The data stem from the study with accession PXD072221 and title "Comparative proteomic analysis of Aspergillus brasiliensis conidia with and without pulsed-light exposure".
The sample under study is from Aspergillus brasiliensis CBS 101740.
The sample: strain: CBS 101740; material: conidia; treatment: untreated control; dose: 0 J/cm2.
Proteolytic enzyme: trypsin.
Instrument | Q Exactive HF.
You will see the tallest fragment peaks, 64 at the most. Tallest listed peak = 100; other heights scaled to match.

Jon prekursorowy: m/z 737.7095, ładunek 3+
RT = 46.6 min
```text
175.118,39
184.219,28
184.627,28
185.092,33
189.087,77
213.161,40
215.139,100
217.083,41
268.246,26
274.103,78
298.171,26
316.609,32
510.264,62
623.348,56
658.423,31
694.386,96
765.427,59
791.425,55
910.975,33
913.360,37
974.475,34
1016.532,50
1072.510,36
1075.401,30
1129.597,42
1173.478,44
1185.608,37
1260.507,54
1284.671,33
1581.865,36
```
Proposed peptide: SEGVEQPSIVLYKDFDEKK
Est. probability: 90%
PTMs: none
Formula: C99H155N23O34
Calculated mass: 2210.1107 Da
Error: -1.8 ppm
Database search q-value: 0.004
Observed mass: 2210.107 Da
Order taken from the database: S1-E2, V4-Q6, P7-I9, Y12-K19
Fragment annotation: 189.09: a2; 217.08: b2; 274.10: b3; 791.43: y13++; 910.98: y15-H2O++; 1072.51: y8; 1185.61: y9; 1284.67: y10; 1581.87: y13